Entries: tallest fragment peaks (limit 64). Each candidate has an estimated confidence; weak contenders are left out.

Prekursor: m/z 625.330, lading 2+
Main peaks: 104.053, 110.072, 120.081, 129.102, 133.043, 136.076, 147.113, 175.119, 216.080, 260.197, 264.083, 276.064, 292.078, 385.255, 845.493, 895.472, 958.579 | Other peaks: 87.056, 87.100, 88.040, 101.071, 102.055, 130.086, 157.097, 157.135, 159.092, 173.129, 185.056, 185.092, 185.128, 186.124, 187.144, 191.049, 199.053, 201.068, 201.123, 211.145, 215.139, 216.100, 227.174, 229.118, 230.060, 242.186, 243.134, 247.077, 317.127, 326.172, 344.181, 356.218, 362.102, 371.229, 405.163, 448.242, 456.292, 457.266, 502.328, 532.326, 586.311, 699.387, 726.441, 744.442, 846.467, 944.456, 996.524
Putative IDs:
1. C(cam)MLTEILELK, firm
Chemical formula: C54H96N12O17S2 | Calculated monoisotopic mass: 1248.6458 Da | Backbone bonds with an ion: 6 of 9 | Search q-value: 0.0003 | Residues whose order the peaks leave open: C1-M2, E5-I6, L7-E8
Assigned peaks: imm. E = 102.055, imm. M = 104.053, y1-H2O = 129.102, y1-NH3 = 130.086, a1 = 133.043, y1 = 147.113, y2-H2O = 242.186, y2 = 260.197, a2 = 264.083, b2 = 292.078, internal LTE-H2O = 326.172, internal LTE = 344.181, internal EIL = 356.218, y3-H2O = 371.229, b3 = 405.163, internal LTEI = 457.266, y4 = 502.328, y6-H2O = 726.441, y6 = 744.442, y7 = 845.493, y8 = 958.579

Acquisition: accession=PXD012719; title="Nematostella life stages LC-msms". The sample derives from Nematostella vectensis. Enzyme: trypsin. MS used: Q Exactive. Where isotope peaks gave a fragment's charge, it was converted to its singly charged m/z.